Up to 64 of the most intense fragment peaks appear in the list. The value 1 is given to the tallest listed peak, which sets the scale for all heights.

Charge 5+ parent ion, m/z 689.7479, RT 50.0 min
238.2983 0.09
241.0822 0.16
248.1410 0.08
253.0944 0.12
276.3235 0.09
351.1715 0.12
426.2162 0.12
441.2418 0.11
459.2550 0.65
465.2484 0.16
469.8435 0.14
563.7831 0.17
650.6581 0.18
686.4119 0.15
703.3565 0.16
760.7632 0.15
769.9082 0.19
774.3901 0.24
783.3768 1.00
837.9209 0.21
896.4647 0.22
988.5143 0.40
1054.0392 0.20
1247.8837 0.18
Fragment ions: y5 (459.2550), y8 +TVD (774.3901), y16 2+ (837.9209), y19 2+ +TTV (988.5143), y20 2+ +M (1054.0392), b4 (465.2484), b7 +NFG (783.3768), b8 +I (896.4647), y5-H2O (441.2418), internal HD (253.0944)
Peptide: VIHDNFGIEEALMTTVHAYTATQKTVDGPSAK, probability 0.90
Molecular formula: C151H238N40O50S
Mass error: -0.0 ppm
Cleavages seen: 8 of 31
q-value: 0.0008
Stretches of unproven order: V1-D4, N5-G7, E9-L12, T14-V16, H17-K24, T25-D27, G28-K32

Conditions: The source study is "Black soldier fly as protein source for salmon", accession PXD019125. The sample was taken from Salmo salar. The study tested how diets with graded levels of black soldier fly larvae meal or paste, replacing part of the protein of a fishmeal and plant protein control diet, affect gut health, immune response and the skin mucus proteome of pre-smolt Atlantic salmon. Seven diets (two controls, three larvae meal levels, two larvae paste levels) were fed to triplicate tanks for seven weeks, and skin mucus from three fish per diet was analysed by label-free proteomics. The sample: material: skin mucus; time: 7 weeks of feeding. Proteins were subjected to digestion with trypsin. Setup: Q Exactive, HCD.